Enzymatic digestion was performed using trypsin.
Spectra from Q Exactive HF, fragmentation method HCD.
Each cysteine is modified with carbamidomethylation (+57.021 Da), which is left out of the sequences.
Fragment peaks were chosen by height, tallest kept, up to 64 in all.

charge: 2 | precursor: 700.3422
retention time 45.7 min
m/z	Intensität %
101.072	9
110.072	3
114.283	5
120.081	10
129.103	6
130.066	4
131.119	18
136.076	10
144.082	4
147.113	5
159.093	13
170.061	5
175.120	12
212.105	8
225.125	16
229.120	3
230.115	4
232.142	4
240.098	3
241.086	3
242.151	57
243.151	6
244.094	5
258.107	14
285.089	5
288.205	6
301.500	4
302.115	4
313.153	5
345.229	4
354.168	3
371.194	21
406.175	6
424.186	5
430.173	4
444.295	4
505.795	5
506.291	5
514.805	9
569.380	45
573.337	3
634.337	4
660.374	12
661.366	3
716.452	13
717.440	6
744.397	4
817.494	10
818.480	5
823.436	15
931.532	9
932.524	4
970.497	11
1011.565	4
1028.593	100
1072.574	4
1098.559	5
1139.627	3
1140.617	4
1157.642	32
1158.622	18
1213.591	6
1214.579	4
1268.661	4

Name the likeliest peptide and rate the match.
WDQFYSEVLGR
ID confidence: 99%

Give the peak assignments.
175.120 → y1
232.142 → y2
345.229 → y3
444.295 → y4
573.337 → y5
660.374 → y6
823.436 → y7
970.497 → y8
1098.559 → y9
1213.591 → y10
302.115 → b2
430.173 → b3
101.072 → Q immonium
120.081 → F immonium
136.076 → Y immonium
159.093 → W immonium

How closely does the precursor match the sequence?
The error is +9.3 ppm relative to the theoretical m/z of 700.3357.